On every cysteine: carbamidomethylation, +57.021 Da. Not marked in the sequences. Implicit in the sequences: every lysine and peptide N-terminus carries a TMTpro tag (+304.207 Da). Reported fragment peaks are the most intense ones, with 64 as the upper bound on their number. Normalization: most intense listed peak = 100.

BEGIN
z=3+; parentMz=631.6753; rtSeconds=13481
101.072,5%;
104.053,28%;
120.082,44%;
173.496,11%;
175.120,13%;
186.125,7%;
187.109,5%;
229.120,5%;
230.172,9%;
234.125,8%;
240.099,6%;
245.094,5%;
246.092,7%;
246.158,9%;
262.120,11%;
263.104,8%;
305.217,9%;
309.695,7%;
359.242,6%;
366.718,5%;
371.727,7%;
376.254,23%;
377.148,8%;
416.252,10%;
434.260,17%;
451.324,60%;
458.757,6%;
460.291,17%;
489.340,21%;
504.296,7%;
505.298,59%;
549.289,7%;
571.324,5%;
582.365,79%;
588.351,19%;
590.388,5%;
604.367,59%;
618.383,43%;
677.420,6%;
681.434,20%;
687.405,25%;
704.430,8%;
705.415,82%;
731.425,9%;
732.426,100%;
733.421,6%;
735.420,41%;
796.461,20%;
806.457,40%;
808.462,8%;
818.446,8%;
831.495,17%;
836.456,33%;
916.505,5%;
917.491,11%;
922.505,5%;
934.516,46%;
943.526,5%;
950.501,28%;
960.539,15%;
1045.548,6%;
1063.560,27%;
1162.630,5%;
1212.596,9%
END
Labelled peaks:
451.324  y(1) +K
582.365  y(2) +M
681.434  y(3) +V
796.461  y(4) +D
943.526  y(5) +F
376.254  b(1) +A
489.340  b(2) +L
604.367  b(3) +D
705.415  b(4) +T
836.456  b(5) +M
950.501  b(6) +N
1212.596  b(8) +FD
687.405  b(4)-H2O
818.446  b(5)-H2O
677.420  a(4)
808.462  a(5)
922.505  a(6)
229.120  internal LD
234.125  internal NF-CO
246.092  internal MN
262.120  internal NF
263.104  internal FD
377.148  internal NFD
104.053  Imm-M
120.082  Imm-F
305.217  cleaved tag
Putative IDs:
#1 ALDTMNFDVMK (99%)
Modifications: only the fixed ones
Chemical formula: C71[13C]14H139N15[15N]4O24S2
Error: +0.4 ppm
Intensity explained: 50%
Backbone bonds with an ion: 10 of 10
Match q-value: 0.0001
Probably co-isolated: EAINVEQAFQTIAR, 3+, precursor 632.02. Ions: y(1) 175.120, y(2) 246.158, y(3) 359.242, y(4) 460.291, b(2) 505.298, y(5) 588.351, b(3) 618.383, b(4) 732.426, y(6) 735.420, y(7) 806.457, b(5) 831.495, y(8) 934.516, b(6) 960.539, y(9) 1063.560, y(10) 1162.630

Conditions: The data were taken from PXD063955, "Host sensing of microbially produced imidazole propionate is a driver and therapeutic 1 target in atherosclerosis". The sample was obtained from Mus musculus. Protein cleavage by trypsin. Instrument used: Orbitrap Fusion. Fragmentation used: HCD.